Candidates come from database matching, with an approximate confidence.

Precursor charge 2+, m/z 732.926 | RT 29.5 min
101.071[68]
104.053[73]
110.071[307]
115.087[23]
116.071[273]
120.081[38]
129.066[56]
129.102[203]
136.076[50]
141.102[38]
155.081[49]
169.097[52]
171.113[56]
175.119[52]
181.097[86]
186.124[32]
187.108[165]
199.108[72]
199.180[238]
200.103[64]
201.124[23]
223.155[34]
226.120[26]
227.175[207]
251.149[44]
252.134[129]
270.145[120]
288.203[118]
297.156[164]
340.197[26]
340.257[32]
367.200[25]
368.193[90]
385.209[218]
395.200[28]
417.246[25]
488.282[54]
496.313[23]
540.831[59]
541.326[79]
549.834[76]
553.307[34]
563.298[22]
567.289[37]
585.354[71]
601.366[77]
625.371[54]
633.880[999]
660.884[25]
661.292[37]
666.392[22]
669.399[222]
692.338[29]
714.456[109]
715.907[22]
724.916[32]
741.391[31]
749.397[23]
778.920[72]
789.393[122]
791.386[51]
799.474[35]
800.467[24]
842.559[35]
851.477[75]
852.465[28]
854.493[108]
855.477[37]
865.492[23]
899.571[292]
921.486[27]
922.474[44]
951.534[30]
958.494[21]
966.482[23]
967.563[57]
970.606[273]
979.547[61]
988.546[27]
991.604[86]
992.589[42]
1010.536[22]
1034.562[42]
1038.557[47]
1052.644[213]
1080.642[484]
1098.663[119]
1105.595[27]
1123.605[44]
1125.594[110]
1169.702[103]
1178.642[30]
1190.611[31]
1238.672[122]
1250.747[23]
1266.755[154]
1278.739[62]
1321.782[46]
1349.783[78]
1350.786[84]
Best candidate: LILSSERPAIPTAP [confident, 99%]
Mods: none | Bonds covered: 9 of 13 | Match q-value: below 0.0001 | Organism: Akkermansia muciniphila
Interpreted peaks: 1080.642: b10+, 116.071: y1+, 199.180: a2+, 385.209: y4+, 1052.644: a10+, 227.175: b2+, 187.108: y2+, 1238.672: y12+, 270.145: y3-H2O+, 1125.594: y11+, 1350.786: b13+ M+1, 1349.783: b13+, 1278.739: b12+, 540.831: b10++, 967.563: b9+, 169.097: y2-H2O+, 1038.557: y10+, 1321.782: a13+, 799.474: b7+, 340.257: b3+, 951.534: y9+, 367.200: y4-H2O+, 496.313: b5-H2O+, 1250.747: a12+, 666.392: y7+, 563.298: y11++

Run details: Organism: Akkermansia muciniphila ATCC BAA-835. Sample conditions: strain: MucT (ATCC BAA-835); material: cells; medium: basal medium; treatment: vehicle control; time: 12 h. enzyme=trypsin. MS instrument: Orbitrap Exploris 480 | fragmentation: HCD.